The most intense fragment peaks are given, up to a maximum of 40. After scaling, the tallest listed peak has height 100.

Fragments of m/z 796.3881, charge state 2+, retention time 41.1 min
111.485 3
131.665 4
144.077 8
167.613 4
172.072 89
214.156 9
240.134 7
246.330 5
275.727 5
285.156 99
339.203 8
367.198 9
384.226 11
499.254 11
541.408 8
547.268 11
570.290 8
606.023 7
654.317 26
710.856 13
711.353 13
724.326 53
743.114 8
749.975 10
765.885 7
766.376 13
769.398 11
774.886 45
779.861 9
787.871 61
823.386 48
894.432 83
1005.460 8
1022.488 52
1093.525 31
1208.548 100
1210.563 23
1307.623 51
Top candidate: [+43.0058]-QIVDAQAVC[+57.0215]TRC[+57.0215]K, probability 0.99
Mods: carbamylation on the N-terminus, carbamidomethylation on C9 and carbamidomethylation on C12; Elemental formula: C63H110N22O22S2; Explained intensity: 81%; From protein: Protein PML (PML, P29590); Residues: 121-133
Matched peaks:
111.485 3 unknown
131.665 4 unknown
144.077 8 a1
167.613 4 unknown
172.072 89 b1
214.156 9 unknown
240.134 7 unknown
246.330 5 unknown
275.727 5 unknown
285.156 99 b2
339.203 8 unknown
367.198 9 b3-NH3
384.226 11 b3
499.254 11 b4
541.408 8 unknown
547.268 11 y9(2+)
570.290 8 b5
606.023 7 unknown
654.317 26 y11(2+)
710.856 13 y12(2+)
711.353 13 y12(2+)+i
724.326 53 y5
743.114 8 unknown
749.975 10 unknown
765.885 7 unknown
766.376 13 unknown
769.398 11 unknown
774.886 45 unknown
779.861 9 unknown
787.871 61 precursor-NH3(2+)
823.386 48 y6
894.432 83 y7
1005.460 8 y8-NH3
1022.488 52 y8
1093.525 31 y9
1208.548 100 y10
1210.563 23 unknown
1307.623 51 y11

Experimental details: This one is from Homo sapiens. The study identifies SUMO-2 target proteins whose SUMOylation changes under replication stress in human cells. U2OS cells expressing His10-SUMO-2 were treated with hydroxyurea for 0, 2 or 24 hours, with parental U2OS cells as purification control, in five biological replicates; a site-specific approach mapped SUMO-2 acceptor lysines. Recorded for this sample: strain: U2OS; treatment: hydroxyurea; time: 2 h; extract: His10-SUMO-2 conjugate purification (denaturing). Proteins were subjected to digestion with trypsin. The experiment used HCD for fragmentation.